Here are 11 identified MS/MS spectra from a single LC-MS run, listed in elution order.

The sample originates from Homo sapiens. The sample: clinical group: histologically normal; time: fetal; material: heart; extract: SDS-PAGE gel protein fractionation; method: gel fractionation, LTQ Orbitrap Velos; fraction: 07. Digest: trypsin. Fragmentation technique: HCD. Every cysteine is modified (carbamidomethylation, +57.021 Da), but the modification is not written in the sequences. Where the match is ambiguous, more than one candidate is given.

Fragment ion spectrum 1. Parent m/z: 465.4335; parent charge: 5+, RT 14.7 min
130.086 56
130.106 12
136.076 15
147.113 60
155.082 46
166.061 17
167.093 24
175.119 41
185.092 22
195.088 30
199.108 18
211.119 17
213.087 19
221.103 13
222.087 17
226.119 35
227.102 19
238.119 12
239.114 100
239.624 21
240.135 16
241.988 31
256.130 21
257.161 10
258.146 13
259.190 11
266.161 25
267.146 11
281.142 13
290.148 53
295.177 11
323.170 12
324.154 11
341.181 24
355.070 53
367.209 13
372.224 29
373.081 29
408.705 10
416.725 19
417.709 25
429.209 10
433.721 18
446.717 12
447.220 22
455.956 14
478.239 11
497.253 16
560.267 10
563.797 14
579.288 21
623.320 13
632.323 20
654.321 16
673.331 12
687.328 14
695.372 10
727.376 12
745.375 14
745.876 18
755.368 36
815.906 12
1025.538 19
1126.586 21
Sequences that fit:
1. THKPDPGTPQ[Deamidated]HTSSRPPEPQK | 0.99
Share of listed intensity explained: 60%
Annotated peaks: 239.114 is b2 | 147.113 is y1 | 130.086 is y1-NH3 | 290.148 is b5(2+) | 155.082 is PG internal | 226.119 is b6(3+) | 372.224 is y3 | 266.161 is HK internal | 417.709 is b8(2+) | 341.181 is KPD internal | 185.092 is PD-CO internal | 256.130 is PGT internal | 579.288 is b5 | 1126.586 is y10 | 632.323 is y11(2+) | 213.087 is PD internal | 227.102 is PQ[Deamidated] internal | 1025.538 is y9 | 745.876 is y13(2+) 13C | 199.108 is TP internal | 211.119 is a2 | 497.253 is y13(3+) | 563.797 is y10(2+) | 745.375 is y13(2+) | 623.320 is y11-H2O(2+) | 281.142 is b5-H2O(2+) | 221.103 is b2-H2O | 367.209 is b3 | 258.146 is y2-NH3 | 238.119 is PGT-H2O internal | 324.154 is PPE internal | 478.239 is HKPD internal | 408.705 is b8-H2O(2+) | 257.161 is y2-H2O | 695.372 is y6

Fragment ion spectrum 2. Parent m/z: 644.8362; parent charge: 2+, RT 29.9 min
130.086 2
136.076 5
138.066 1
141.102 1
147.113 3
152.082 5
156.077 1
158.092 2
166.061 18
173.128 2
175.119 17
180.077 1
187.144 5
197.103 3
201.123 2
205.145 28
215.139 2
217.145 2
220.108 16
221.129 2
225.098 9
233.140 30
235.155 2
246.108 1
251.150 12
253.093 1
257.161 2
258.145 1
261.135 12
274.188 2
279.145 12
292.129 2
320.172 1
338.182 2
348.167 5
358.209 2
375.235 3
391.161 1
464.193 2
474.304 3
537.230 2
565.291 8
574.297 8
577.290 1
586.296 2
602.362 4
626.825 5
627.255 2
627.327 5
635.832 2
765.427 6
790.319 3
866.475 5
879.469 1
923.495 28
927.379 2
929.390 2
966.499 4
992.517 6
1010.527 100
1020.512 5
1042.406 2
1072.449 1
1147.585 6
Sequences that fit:
1. [Acetyl]-VHSGTYQVTVR | 0.99
Share of listed intensity explained: 62%
Annotated peaks: 1010.527 is y9 | 923.495 is y8 | 175.119 is y1 | 251.150 is a2 | 279.145 is b2 | 261.135 is b2-H2O | 225.098 is HS internal | 574.297 is y10(2+) | 565.291 is y10-H2O(2+) | 1147.585 is y10 | 765.427 is y6 | 992.517 is y9-H2O | 866.475 is y7 | 348.167 is b3-H2O | 136.076 is Imm-Y | 602.362 is y5 | 375.235 is y3 | 474.304 is y4 | 197.103 is HS-CO internal | 158.092 is y1-NH3 | 635.832 is parent-H2O(2+) | 201.123 is VT internal | 173.128 is VT-CO internal | 292.129 is YQ internal | 257.161 is y2-NH3 | 274.188 is y2 | 358.209 is y3-NH3 | 338.182 is a3 | 246.108 is SGT internal

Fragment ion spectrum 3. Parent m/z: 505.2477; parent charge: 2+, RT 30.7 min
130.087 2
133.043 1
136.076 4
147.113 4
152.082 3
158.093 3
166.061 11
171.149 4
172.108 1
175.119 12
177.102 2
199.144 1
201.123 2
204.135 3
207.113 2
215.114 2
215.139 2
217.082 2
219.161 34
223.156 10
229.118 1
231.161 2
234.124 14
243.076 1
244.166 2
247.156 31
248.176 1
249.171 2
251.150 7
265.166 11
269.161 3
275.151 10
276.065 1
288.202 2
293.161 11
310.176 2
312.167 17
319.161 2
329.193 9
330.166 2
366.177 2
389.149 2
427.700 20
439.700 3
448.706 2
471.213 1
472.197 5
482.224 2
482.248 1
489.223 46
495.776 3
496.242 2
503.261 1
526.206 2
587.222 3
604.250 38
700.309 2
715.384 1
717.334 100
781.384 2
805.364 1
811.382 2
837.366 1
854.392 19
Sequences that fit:
1. [Acetyl]-IHLDCPGR | 0.99
Share of listed intensity explained: 69%
Annotated peaks: 717.334 is y6 | 489.223 is y4 | 604.250 is y5 | 427.700 is y7(2+) | 854.392 is y7 | 312.167 is y3-NH3 | 175.119 is y1 | 293.161 is b2 | 265.166 is a2 | 275.151 is b2-H2O | 223.156 is HL-CO internal | 329.193 is y3 | 251.150 is HL internal | 472.197 is y4-NH3 | 158.093 is y1-NH3 | 587.222 is y5-NH3 | 389.149 is LDC internal | 366.177 is HLD internal | 700.309 is y6-NH3 | 526.206 is HLDC internal | 496.242 is parent-H2O(2+) | 215.114 is y2-NH3 | 201.123 is LD-CO internal | 471.213 is y4-H2O | 276.065 is DC internal | 837.366 is y7-NH3 | 229.118 is LD internal | 503.261 is b4-H2O | 133.043 is Imm-C(cam)

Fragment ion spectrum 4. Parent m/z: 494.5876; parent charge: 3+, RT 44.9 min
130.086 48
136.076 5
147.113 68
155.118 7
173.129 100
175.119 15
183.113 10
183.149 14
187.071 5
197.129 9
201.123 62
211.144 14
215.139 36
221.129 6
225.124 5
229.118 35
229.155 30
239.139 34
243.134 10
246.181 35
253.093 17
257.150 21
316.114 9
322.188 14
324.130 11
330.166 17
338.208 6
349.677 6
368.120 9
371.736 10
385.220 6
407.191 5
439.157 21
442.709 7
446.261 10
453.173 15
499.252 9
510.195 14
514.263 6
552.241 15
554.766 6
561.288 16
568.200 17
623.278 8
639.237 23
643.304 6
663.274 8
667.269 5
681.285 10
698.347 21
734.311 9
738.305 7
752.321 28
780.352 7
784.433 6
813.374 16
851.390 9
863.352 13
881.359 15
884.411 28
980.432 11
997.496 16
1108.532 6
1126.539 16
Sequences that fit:
1. [Acetyl]-LTVELADHDAEVK | 0.99
Share of listed intensity explained: 45%
Annotated peaks: 147.113 is y1 | 130.086 is y1-NH3 | 246.181 is y2 | 239.139 is b2-H2O | 229.155 is a2 | 884.411 is y8 | 257.150 is b2 | 439.157 is ADHD internal | 698.347 is y6 | 330.166 is TVE internal | 1126.539 is y10 | 561.288 is y5 | 997.496 is y9 | 813.374 is y7 | 453.173 is HDAE internal | 324.130 is ADH internal | 446.261 is y4 | 499.252 is y9(2+) | 368.120 is DHD internal | 316.114 is DAE internal | 442.709 is y8(2+) | 554.766 is y10-H2O(2+) | 338.208 is b3-H2O | 349.677 is y6(2+) | 1108.532 is y10-H2O | 407.191 is y7(2+)

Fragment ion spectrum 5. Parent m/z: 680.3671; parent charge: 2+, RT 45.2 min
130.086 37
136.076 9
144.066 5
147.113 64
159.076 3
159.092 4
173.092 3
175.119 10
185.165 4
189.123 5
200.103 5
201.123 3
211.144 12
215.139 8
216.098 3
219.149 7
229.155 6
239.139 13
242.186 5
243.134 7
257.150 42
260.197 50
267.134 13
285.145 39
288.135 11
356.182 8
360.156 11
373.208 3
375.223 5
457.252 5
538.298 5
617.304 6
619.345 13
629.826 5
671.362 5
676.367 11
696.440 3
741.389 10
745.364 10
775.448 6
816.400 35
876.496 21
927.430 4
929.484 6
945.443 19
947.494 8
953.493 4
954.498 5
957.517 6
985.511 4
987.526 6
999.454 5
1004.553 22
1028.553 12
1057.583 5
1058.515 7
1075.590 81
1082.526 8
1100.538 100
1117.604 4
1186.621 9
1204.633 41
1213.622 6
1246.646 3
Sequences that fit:
1. [Acetyl]-LEAQTRPFDLK | 0.99
Share of listed intensity explained: 70%
Annotated peaks: 1100.538 is b9 | 1075.590 is y9 | 147.113 is y1 | 260.197 is y2 | 257.150 is a2 | 1204.633 is y10 | 285.145 is b2 | 130.086 is y1-NH3 | 1004.553 is y8 | 876.496 is y7 | 267.134 is b2-H2O | 619.345 is y5 | 360.156 is PFD internal | 741.389 is b6 | 1186.621 is y10-H2O | 1082.526 is b9-H2O | 356.182 is b3 | 775.448 is y6 | 987.526 is y8-NH3 | 1213.622 is b10 | 957.517 is a8 | 1057.583 is y9-H2O | 671.362 is parent-H2O(2+) | 242.186 is y2-H2O | 538.298 is y9(2+) | 200.103 is AQ internal | 457.252 is AQTR internal | 375.223 is y3 | 985.511 is b8

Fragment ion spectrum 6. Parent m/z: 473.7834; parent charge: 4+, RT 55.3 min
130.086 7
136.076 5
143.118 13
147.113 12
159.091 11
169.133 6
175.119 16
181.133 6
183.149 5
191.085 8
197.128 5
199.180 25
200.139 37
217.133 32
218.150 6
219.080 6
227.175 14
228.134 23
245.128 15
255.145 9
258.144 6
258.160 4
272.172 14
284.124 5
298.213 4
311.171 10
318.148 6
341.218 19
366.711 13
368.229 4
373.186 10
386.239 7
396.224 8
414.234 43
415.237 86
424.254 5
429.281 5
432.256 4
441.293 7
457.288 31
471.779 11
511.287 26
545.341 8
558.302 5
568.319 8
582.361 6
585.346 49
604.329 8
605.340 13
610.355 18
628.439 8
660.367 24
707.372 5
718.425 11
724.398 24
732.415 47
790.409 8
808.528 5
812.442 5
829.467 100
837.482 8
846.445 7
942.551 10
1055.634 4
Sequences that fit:
1. KVGEPVNLLIPFQGKPR | 0.99
Share of listed intensity explained: 79%
Annotated peaks: 829.467 is y7 | 415.237 is y7(2+) | 585.346 is y5 | 732.415 is y6 | 414.234 is b4 | 200.139 is NL-CO internal | 217.133 is PF-CO internal | 457.288 is y4 | 511.287 is b5 | 199.180 is LL-CO internal | 724.398 is b7 | 228.134 is NL internal | 341.218 is NLL internal | 610.355 is b6 | 175.119 is y1 | 245.128 is PF internal | 227.175 is LL internal | 272.172 is y2 | 366.711 is y6(2+) | 471.779 is y8(2+) | 718.425 is b13(2+) | 373.186 is PFQ internal | 942.551 is y8 | 311.171 is PVN internal | 255.145 is y2-NH3 | 396.224 is b4-H2O | 837.482 is b8 | 568.319 is y5-NH3 | 386.239 is a4 | 169.133 is PV-CO internal | 582.361 is a6 | 284.124 is GEP internal | 558.302 is PFQGK internal | 707.372 is b7-NH3 | 812.442 is y7-NH3 | 197.128 is PV internal | 424.254 is PVNL internal | 1055.634 is y9

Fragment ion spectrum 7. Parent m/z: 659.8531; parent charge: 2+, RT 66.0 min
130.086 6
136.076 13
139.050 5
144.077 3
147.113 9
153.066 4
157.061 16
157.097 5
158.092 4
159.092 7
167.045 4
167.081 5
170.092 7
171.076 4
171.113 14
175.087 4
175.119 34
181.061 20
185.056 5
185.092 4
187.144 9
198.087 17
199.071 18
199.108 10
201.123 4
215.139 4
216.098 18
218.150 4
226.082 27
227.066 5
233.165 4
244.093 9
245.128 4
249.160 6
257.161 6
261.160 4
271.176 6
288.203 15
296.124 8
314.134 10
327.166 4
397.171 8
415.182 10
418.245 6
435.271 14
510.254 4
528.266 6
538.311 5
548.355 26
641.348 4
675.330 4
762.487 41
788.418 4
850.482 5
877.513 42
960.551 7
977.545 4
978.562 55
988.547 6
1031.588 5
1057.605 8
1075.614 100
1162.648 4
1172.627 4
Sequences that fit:
1. [Acetyl]-NSPTDTILFIR | 0.99
Share of listed intensity explained: 73%
Annotated peaks: 1075.614 is y9 | 978.562 is y8 | 877.513 is y7 | 762.487 is y6 | 175.119 is y1 | 226.082 is b2-H2O | 548.355 is y4 | 216.098 is a2 | 157.061 is b1 | 288.203 is y2 | 171.113 is PT-CO internal | 435.271 is y3 | 415.182 is PTDT internal | 199.108 is PT internal | 314.134 is PTD internal | 244.093 is b2 | 187.144 is TI-CO internal | 1057.605 is y9-H2O | 296.124 is PTD-H2O internal | 960.551 is y8-H2O | 271.176 is y2-NH3 | 418.245 is y3-NH3 | 528.266 is PTDTI internal | 157.097 is SP-CO internal | 167.081 is SP-H2O internal | 538.311 is y9(2+) | 227.066 is b2-NH3 | 261.160 is LF internal | 641.348 is PTDTIL internal | 158.092 is y1-NH3 | 1162.648 is y10 | 185.092 is SP internal | 215.139 is TI internal | 233.165 is LF-CO internal

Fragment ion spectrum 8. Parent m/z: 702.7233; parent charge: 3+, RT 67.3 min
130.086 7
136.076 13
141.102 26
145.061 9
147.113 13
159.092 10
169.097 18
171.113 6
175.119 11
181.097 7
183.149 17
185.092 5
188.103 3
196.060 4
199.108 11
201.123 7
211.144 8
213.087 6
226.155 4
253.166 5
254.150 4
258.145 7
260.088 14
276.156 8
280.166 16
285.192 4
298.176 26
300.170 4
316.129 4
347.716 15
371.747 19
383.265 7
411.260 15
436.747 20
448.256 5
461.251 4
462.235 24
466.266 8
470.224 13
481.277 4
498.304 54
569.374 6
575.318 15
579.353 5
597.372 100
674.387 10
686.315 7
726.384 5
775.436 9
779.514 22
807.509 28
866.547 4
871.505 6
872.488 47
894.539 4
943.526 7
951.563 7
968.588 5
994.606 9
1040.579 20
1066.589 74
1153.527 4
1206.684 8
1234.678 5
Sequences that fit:
1. LRLDVPISGDPAPTVIWQ[Deamidated]K | 0.99
Share of listed intensity explained: 88%
Annotated peaks: 597.372 is b5 | 1066.589 is b10 | 498.304 is b4 | 872.488 is y7 | 807.509 is b7 | 141.102 is PA-CO internal | 298.176 is PIS internal | 462.235 is y3 | 779.514 is a7 | 1040.579 is y9 | 436.747 is y7(2+) | 169.097 is PA internal | 183.149 is PI-CO internal | 280.166 is PIS-H2O internal | 411.260 is PTVI internal | 575.318 is y4 | 347.716 is b6(2+) | 260.088 is SGD internal | 470.224 is PISGD internal | 147.113 is y1 | 199.108 is PT internal | 674.387 is y5 | 159.092 is Imm-W | 775.436 is y6 | 145.061 is SG internal | 211.144 is PI internal | 1206.684 is a12 | 276.156 is y2 | 466.266 is PAPTV internal | 943.526 is y8 | 181.097 is PT-H2O internal | 258.145 is y2-H2O | 951.563 is b9 | 201.123 is IS internal | 130.086 is y1-NH3 | 171.113 is PT-CO internal | 213.087 is DP internal | 569.374 is a5 | 579.353 is PAPTVI internal | 253.166 is b2-NH3 | 726.384 is PTVIWQ[Deamidated] internal | 1234.678 is b12 | 185.092 is DP-CO internal | 300.170 is IW internal | 894.539 is b8 | 866.547 is a8 | 481.277 is b4-NH3 | 316.129 is WQ[Deamidated] internal

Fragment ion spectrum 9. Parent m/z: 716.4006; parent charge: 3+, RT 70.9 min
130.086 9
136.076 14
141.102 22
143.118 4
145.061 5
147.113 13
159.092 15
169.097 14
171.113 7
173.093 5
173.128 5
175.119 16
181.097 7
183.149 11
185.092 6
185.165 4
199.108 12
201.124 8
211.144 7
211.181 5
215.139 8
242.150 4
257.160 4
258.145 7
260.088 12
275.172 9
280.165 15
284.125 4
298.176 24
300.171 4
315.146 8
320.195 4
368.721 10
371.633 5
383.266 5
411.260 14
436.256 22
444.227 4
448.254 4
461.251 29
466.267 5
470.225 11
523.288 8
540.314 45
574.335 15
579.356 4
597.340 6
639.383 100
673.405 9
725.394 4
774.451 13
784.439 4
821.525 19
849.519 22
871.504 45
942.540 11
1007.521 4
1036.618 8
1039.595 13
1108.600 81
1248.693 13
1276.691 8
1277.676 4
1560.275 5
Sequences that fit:
1. [Acetyl]-LRLDVPISGDPAPTVIWQK | 0.99
Share of listed intensity explained: 87%
Annotated peaks: 639.383 is b5 | 1108.600 is b10 | 540.314 is b4 | 871.504 is y7 | 461.251 is y3 | 298.176 is PIS internal | 436.256 is y7(2+) | 141.102 is PA-CO internal | 849.519 is b7 | 821.525 is a7 | 280.165 is PIS-H2O internal | 574.335 is y4 | 159.092 is Imm-W | 411.260 is PTVI internal | 169.097 is PA internal | 147.113 is y1 | 1248.693 is a12 | 774.451 is y6 | 1039.595 is y9 | 199.108 is PT internal | 260.088 is SGD internal | 183.149 is PI-CO internal | 942.540 is y8 | 470.225 is PISGD internal | 368.721 is b6(2+) | 130.086 is y1-NH3 | 673.405 is y5 | 275.172 is y2 | 1276.691 is b12 | 201.124 is IS internal | 315.146 is WQ internal | 523.288 is b4-NH3 | 258.145 is y2-NH3 | 211.144 is PI internal | 181.097 is PT-H2O internal | 171.113 is PT-CO internal | 597.340 is PTVIW internal | 466.267 is PAPTV internal | 145.061 is SG internal | 173.128 is IS-CO internal | 257.160 is y2-H2O | 284.125 is DPA internal | 300.171 is IW internal | 725.394 is PTVIWQ internal | 444.227 is y3-NH3 | 320.195 is b5(2+)

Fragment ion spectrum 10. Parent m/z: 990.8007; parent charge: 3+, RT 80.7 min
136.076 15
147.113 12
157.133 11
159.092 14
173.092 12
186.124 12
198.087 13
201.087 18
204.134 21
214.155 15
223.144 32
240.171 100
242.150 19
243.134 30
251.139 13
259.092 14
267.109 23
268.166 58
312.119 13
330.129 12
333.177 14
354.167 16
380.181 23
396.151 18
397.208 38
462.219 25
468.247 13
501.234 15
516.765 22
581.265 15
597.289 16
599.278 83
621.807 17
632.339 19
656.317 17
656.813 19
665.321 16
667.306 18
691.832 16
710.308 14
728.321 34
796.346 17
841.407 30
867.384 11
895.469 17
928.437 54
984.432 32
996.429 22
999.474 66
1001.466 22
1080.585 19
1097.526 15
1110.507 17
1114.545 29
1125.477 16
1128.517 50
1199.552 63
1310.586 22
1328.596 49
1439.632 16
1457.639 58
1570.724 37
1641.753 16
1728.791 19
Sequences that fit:
1. [Acetyl]-QLEAEKMELQSALEEAEASLEHEEGK | 0.95
Share of listed intensity explained: 68%
Annotated peaks: 599.278 is y5 | 999.474 is y9 | 1199.552 is y11 | 1457.639 is y13 | 928.437 is y8 | 1128.517 is y10 | 1328.596 is y12 | 1570.724 is y14 | 728.321 is y6 | 984.432 is b8-NH3 | 841.407 is y7 | 243.134 is LE internal | 1114.545 is b9 | 462.219 is y4 | 267.109 is EH internal | 1310.586 is y12-H2O | 1001.466 is b8 | 204.134 is y2 | 1728.791 is y16 | 656.813 is b11-NH3(2+) | 242.150 is LQ internal | 201.087 is EA internal | 396.151 is EHE internal | 1110.507 is y10-H2O | 621.807 is b10(2+) | 656.317 is b11-H2O(2+) | 665.321 is b11(2+) | 691.832 is b12-H2O(2+) | 1641.753 is y15 | 1439.632 is y13-H2O | 501.234 is b8(2+) | 1097.526 is b9-NH3 | 581.265 is y5-H2O | 214.155 is LQ-CO internal | 333.177 is y3 | 710.308 is y6-H2O | 259.092 is EE internal | 312.119 is EAE-H2O internal | 186.124 is y2-H2O | 147.113 is y1 | 173.092 is EA-CO internal | 330.129 is EAE internal

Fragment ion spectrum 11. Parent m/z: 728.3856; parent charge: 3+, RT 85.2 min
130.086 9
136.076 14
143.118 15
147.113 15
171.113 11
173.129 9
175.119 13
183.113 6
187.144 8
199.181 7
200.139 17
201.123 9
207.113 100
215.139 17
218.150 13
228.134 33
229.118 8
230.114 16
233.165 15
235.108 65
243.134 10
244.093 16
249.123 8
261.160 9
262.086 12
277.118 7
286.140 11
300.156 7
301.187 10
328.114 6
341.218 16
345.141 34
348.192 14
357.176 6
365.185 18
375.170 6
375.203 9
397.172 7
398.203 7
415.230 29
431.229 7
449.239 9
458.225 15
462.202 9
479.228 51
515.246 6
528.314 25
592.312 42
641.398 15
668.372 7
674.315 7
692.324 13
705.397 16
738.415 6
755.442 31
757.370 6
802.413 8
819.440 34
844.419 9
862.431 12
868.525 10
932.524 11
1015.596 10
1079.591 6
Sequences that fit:
1. SFITQDLGLEFLNLINM[Oxidation]AK | 0.99
Share of listed intensity explained: 91%
Annotated peaks: 207.113 is a2 | 235.108 is b2 | 479.228 is y4 | 592.312 is y5 | 345.141 is TQD internal | 819.440 is y7 | 228.134 is LN internal | 755.442 is y7-CH4SO | 415.230 is y4-CH4SO | 528.314 is y5-CH4SO | 365.185 is y3 | 215.139 is IT internal | 200.139 is y2-H2O | 341.218 is LNL internal | 230.114 is TQ internal | 244.093 is QD internal | 705.397 is y6 | 458.225 is ITQD internal | 233.165 is FI-CO internal | 147.113 is y1 | 143.118 is LG-CO internal | 641.398 is y6-CH4SO | 348.192 is b3 | 218.150 is y2 | 692.324 is b6 | 262.086 is NM[Oxidation] internal | 862.431 is b8 | 171.113 is LG internal | 932.524 is y8 | 286.140 is DLG internal | 243.134 is LE internal | 301.187 is y3-CH4SO | 868.525 is y8-CH4SO | 1015.596 is y9-CH4SO | 449.239 is b4 | 261.160 is FI internal | 375.203 is FLN internal | 462.202 is y4-NH3 | 201.123 is y2-NH3 | 130.086 is y1-NH3 | 844.419 is b8-H2O | 249.123 is EF-CO internal | 229.118 is DL internal | 187.144 is IT-CO internal | 802.413 is y7-NH3 | 300.156 is GLE internal | 277.118 is EF internal | 674.315 is b6-H2O | 431.229 is b4-H2O | 357.176 is QDL internal | 375.170 is INM[Oxidation] internal | 1079.591 is y9